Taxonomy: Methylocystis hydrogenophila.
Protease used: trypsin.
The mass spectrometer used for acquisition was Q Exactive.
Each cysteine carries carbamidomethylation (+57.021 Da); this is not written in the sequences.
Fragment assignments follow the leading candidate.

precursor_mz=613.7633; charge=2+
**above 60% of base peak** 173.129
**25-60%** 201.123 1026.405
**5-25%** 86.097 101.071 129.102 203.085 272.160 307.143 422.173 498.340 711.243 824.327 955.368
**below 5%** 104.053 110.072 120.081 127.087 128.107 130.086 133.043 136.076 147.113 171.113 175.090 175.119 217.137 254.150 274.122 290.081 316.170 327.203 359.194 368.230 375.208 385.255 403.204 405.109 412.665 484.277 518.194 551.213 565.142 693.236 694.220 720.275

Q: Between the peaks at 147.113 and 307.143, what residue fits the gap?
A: They sit 160.030 apart, and that matches cysteine (C) with carbamidomethylation (residue mass 160.031).

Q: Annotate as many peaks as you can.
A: {"147.113": "y1", "307.143": "y2", "422.173": "y3", "551.213": "y4", "711.243": "y5", "824.327": "y6", "412.665": "y6^2", "955.368": "y7", "1026.405": "y8", "201.123": "b2", "272.160": "b3", "403.204": "b4", "129.102": "y1-18", "130.086": "y1-17", "693.236": "y5-18", "694.220": "y5-17", "254.150": "b3-18", "173.129": "a2", "375.208": "a4", "171.113": "VA internal", "175.090": "AM-28 internal", "203.085": "AM internal", "274.122": "IC internal", "290.081": "CE internal", "316.170": "AMI internal", "405.109": "CED internal", "518.194": "ICED internal", "565.142": "CEDC internal", "86.097": "immonium L/I", "104.053": "immonium M", "133.043": "immonium C(cam)"}

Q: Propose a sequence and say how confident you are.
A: TVAMICEDCK (confidence 0.99)

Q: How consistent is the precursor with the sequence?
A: Calculated m/z 613.7643 implies an error of -1.7 ppm.